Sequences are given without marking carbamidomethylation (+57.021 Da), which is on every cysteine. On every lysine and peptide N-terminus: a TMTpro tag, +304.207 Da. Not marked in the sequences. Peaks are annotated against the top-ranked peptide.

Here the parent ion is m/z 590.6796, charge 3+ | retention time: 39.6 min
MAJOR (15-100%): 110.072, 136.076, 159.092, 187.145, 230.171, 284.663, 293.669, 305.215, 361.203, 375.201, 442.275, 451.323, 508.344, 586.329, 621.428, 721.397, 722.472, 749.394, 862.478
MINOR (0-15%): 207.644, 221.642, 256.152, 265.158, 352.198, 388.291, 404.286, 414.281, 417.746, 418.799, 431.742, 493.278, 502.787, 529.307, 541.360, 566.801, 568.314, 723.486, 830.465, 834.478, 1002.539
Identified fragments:
- y1 +K, 451.323
- y2 +G, 508.344
- y3 +I, 621.428
- y4 +T, 722.472
- b1 +H, 442.275
- b1 2+, 221.642
- b2 +S, 529.307
- b2 2+, 265.158
- b3 +G, 586.329
- b3 2+, 293.669
- b4 +Y, 749.394
- b4 2+, 375.201
- b5 +L, 862.478
- b5 2+, 431.742
- b2-H2O 2+, 256.152
- b3-H2O, 568.314
- b3-H2O 2+, 284.663
- a1, 414.281
- a4, 721.397
- a5, 834.478
- H immonium, 110.072
- Y immonium, 136.076
- W immonium, 159.092
- whole tag, 305.215
Proposed sequence: HSGYLWTIGK
Match confidence: 0.99
Runners-up: none
PTMs: only the fixed ones | Formula: C71[13C]14H130N16[15N]4O20 | Mass error: +2.7 ppm | Matched intensity: 77% | Bonds covered: 9 of 9 | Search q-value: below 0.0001 | Taxon: Mus musculus | Residues whose order the peaks leave open: none

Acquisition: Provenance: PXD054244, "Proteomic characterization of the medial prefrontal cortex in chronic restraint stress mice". The biological material was derived from Mus musculus. Protease used: trypsin. Run on Orbitrap Fusion Lumos.